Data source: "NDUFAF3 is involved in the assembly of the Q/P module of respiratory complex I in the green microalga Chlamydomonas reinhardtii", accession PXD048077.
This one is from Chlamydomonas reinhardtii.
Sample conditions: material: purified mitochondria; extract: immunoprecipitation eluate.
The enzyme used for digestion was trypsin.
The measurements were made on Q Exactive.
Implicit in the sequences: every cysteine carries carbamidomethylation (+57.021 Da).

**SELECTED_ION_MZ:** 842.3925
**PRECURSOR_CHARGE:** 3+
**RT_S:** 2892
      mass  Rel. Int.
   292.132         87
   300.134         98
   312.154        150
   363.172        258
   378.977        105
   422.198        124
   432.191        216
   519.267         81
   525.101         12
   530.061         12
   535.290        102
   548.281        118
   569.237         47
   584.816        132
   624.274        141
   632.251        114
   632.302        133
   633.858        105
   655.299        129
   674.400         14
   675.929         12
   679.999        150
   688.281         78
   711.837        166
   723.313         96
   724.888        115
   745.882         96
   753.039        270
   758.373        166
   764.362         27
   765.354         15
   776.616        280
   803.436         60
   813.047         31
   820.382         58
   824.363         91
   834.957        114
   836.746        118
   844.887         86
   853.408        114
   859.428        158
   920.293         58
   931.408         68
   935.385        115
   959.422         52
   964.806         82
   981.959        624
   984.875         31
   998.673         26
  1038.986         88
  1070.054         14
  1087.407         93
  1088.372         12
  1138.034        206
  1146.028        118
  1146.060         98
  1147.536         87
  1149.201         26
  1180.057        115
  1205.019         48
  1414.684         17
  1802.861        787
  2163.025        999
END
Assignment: AYQSLCPSEWVESWQELREK
Estimated probability: 0.90
Not ruled out: none in contention
Molecular formula: C112H165N29O36S; Mass error: -5.4 ppm; Intensity explained: 42%; Bonds covered: 5 of 19; Neutral mass: 2524.156 Da
Fragment assignments: 853.408 = y13^2 | 1802.861 = y14 | 981.959 = y15^2 | 2163.025 = y17 | 1146.028 = y18^2 | 764.362 = y18^3 | 363.172 = b3 | 723.313 = b6 | 820.382 = b7 | 844.887 = y13-17^2 | 432.191 = b4-18 | 292.132 = internal YQ